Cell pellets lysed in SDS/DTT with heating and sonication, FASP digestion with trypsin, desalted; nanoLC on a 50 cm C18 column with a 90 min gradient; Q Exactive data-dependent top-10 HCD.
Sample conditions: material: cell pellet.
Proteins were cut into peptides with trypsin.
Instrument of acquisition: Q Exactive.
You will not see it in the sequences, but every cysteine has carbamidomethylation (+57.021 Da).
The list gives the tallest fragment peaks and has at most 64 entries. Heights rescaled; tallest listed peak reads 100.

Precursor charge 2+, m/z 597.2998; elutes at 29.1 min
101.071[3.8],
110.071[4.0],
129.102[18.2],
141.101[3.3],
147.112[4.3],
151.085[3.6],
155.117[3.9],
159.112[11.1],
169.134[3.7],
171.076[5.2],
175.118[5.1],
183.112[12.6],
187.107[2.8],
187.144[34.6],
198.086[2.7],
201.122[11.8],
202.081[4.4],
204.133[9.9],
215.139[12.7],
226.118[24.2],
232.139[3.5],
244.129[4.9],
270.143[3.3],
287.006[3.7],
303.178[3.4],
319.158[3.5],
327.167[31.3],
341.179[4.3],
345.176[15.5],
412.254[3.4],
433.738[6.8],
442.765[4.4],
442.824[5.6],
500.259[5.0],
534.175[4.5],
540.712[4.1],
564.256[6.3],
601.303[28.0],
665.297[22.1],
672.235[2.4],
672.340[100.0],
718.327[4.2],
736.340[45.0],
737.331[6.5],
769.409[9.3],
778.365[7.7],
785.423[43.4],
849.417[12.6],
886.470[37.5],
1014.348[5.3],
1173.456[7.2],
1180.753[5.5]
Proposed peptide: GSVTIATNM(ox)AGR
Reliability: very high, 99%
Alternative assignments: none
Mods: oxidation on M9; Molecular formula: C47H84N16O18S; Calculated mass: 1192.5870 Da; Matched intensity: 62%; Neutral mass: 1192.585 Da; Order not shown by the fragments: G1-V3, N8-M9
Peak labels:
101.071[3.8] "n/a",
110.071[4.0] "n/a",
129.102[18.2] "n/a",
141.101[3.3] "n/a",
147.112[4.3] "n/a",
151.085[3.6] "n/a",
155.117[3.9] "n/a",
159.112[11.1] "n/a",
169.134[3.7] "n/a",
171.076[5.2] "n/a",
175.118[5.1] "y1",
183.112[12.6] "n/a",
187.107[2.8] "n/a",
187.144[34.6] "n/a",
198.086[2.7] "n/a",
201.122[11.8] "n/a",
202.081[4.4] "n/a",
204.133[9.9] "n/a",
215.139[12.7] "n/a",
226.118[24.2] "b3-18",
232.139[3.5] "y2",
244.129[4.9] "b3",
270.143[3.3] "n/a",
287.006[3.7] "n/a",
303.178[3.4] "y3",
319.158[3.5] "n/a",
327.167[31.3] "b4-18",
341.179[4.3] "n/a",
345.176[15.5] "b4",
412.254[3.4] "n/a",
433.738[6.8] "n/a",
442.765[4.4] "n/a",
442.824[5.6] "n/a",
500.259[5.0] "y5-64",
534.175[4.5] "n/a",
540.712[4.1] "n/a",
564.256[6.3] "y5",
601.303[28.0] "y6-64",
665.297[22.1] "y6",
672.235[2.4] "n/a",
672.340[100.0] "y7-64",
718.327[4.2] "y7-18",
736.340[45.0] "y7",
737.331[6.5] "n/a",
769.409[9.3] "n/a",
778.365[7.7] "n/a",
785.423[43.4] "y8-64",
849.417[12.6] "y8",
886.470[37.5] "y9-64",
1014.348[5.3] "n/a",
1173.456[7.2] "n/a",
1180.753[5.5] "n/a"